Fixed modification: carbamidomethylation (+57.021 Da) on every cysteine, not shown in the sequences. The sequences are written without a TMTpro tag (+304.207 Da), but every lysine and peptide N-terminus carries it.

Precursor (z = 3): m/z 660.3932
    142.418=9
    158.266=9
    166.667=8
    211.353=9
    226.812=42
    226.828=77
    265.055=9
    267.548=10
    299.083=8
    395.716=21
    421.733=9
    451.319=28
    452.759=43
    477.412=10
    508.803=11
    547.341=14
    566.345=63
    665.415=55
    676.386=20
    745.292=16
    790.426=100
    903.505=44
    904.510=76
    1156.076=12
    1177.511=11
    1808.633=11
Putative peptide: EIENIIANLVDK
Conf.: 0.99
Mods: only the fixed ones | Calculated monoisotopic mass: 1978.1596 Da | Mass error: -0.9 ppm | Explained intensity: 45% | Bonds covered: 7 of 11 | Protein's organism: Bdellovibrio bacteriovorus | Precursor neutral mass: 1978.158 Da | Residues whose order the peaks leave open: E1-I2, I6-L9
Ion assignments:
    142.418=9 "?"
    158.266=9 "?"
    166.667=8 "?"
    211.353=9 "?"
    226.812=42 "?"
    226.828=77 "?"
    265.055=9 "?"
    267.548=10 "?"
    299.083=8 "?"
    395.716=21 "?"
    421.733=9 "?"
    451.319=28 "y1"
    452.759=43 "?"
    477.412=10 "?"
    508.803=11 "?"
    547.341=14 "b2"
    566.345=63 "y2"
    665.415=55 "y3"
    676.386=20 "b3"
    745.292=16 "?"
    790.426=100 "b4"
    903.505=44 "b5"
    904.510=76 "?"
    1156.076=12 "?"
    1177.511=11 "?"
    1808.633=11 "?"

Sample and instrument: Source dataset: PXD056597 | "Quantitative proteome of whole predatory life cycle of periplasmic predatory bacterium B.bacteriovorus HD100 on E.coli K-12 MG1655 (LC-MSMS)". Sample species: Bdellovibrio bacteriovorus HD100. Conditions of this sample: strain: HD100 and K-12 MG1655; material: cell pellet; genotype: wild type; medium: Ca/HEPES buffer. The proteins underwent trypsin digestion. The data come from Orbitrap Fusion Lumos.